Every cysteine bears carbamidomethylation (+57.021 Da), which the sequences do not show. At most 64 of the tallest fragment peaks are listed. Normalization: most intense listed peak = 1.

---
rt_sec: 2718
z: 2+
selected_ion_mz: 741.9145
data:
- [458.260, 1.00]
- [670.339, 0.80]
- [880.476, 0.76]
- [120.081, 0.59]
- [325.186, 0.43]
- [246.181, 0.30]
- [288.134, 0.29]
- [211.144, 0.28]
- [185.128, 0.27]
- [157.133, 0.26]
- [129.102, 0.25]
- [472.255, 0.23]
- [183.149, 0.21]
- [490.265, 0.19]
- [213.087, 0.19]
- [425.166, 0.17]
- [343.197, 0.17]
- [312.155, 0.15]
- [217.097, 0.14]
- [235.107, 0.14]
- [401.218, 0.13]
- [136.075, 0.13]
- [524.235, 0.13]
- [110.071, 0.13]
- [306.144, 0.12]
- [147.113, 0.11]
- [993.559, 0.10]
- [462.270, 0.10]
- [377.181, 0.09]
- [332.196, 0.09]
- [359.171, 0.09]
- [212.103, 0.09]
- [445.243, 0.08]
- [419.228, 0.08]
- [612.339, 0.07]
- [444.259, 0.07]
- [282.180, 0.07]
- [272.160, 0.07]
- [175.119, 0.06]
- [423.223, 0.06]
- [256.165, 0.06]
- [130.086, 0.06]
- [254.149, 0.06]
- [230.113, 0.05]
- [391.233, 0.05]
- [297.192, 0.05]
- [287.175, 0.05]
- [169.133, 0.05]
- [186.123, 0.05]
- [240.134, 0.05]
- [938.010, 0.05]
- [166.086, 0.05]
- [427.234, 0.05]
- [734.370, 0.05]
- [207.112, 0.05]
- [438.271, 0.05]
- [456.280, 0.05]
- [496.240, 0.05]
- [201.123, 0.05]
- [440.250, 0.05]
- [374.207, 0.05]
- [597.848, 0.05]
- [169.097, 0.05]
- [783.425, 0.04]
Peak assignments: 147.113 = y1+ +K; 246.181 = y2+ +V; 458.260 = y4+ +PD; 670.339 = y6+ +PD; 783.425 = y7+ +I; 880.476 = y8+ +P; 993.559 = y9+ +I; 185.128 = b2+ +AL; 332.196 = b3+ +F; 419.228 = b4+ +S; 490.265 = b5+ +A; 129.102 = y1-H2O+; 130.086 = y1-NH3+; 343.197 = y3-H2O+; 440.250 = y4-H2O+; 401.218 = b4-H2O+; 472.255 = b5-H2O+; 157.133 = a2+; 391.233 = a4+; 462.270 = a5+; 183.149 = int(IP-CO); 207.112 = int(FS-CO); 211.144 = int(IP); 213.087 = int(PD); 217.097 = int(FS-H2O); 235.107 = int(FS); 254.149 = int(SAI-H2O); 272.160 = int(SAI); 282.180 = int(AIP); 288.134 = int(FSA-H2O); 306.144 = int(FSA); 312.155 = int(PDV); 423.223 = int(PIPD); 425.166 = int(PDPD); 524.235 = int(PDPDV); 120.081 = imm(F)
Candidate: ALFSAIPIPDPDVK (99%)
Modified residues: none
Precursor mass error: +1.0 ppm
Bonds covered: 10 of 13
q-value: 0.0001
Protein match: Oligopeptide transport ATP-binding protein AppF (appF1, L7VI92)
Residues: 271-284
Residues whose order the peaks leave open: A1-L2, P9-D10, P11-D12

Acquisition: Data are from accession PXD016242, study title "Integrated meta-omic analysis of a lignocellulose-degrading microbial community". Conditions of this sample: organism: SEM1b microbial consortium (Ruminiclostridium thermocellum, Coprothermobacter proteolyticus, Methanothermobacter thermautotrophicus and others); material: cells from culture; medium: spruce cellulose medium; time: 13 h. Digestion was done with trypsin. Instrument: Q Exactive, HCD.